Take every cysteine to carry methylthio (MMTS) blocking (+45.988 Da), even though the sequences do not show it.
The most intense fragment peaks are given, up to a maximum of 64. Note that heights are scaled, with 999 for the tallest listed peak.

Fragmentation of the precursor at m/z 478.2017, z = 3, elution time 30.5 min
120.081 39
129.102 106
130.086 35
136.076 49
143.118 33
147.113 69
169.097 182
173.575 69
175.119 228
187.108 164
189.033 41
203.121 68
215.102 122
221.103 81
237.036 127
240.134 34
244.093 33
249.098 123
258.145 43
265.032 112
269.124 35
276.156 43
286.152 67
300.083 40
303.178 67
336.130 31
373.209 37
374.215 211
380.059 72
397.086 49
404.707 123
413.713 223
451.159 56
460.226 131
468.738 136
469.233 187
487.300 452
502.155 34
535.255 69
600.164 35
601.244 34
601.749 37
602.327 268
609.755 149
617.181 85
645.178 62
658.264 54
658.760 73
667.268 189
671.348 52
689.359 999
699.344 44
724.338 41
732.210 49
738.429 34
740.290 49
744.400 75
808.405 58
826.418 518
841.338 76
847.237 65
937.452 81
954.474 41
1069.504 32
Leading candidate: VDCDQHSDIAQR
Confidence in the match: secure, 99%
Also possible: none
PTMs: only the fixed ones | Molecular formula: C55H89N19O22S2 | Precursor error: -2.7 ppm | Matched intensity: 71% | From protein: Endoplasmic reticulum resident protein 44 (Erp44, Q9D1Q6) | Neutral mass: 1431.583 Da | Residues the ladder does not order: none
Annotation: {"y1": 175.119, "y2": 303.178, "y3": 374.215, "y4": 487.300, "y5": 602.327, "y6": 689.359, "y7": 826.418, "y7^2+": 413.713, "y8": 954.474, "y9": 1069.504, "y9^2+": 535.255, "y10^2+": 609.755, "y11^2+": 667.268, "b2": 215.102, "y2-NH3": 286.152, "y6-H2O": 671.348, "y7-H2O": 808.405, "y7-H2O^2+": 404.707, "y8-NH3": 937.452, "y8-H2O^2+": 468.738, "y8-NH3^2+": 469.233, "y10-NH3^2+": 601.244, "y11-H2O^2+": 658.264, "y11-NH3^2+": 658.760, "a2": 187.108, "int DC-CO": 237.036, "int DQ": 244.093, "int DC": 265.032, "int DCD": 380.059, "y10-NH3^2+ isotope": 601.749}

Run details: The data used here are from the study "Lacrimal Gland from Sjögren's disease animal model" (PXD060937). The sample comes from Mus musculus. Sample details: material: lacrimal gland; strain: BALB/c; health: healthy control; time: 38 weeks of age; extract: urea lysate, S-Trap tryptic digest. Digest: trypsin. Instrument: Orbitrap Fusion ETD, HCD.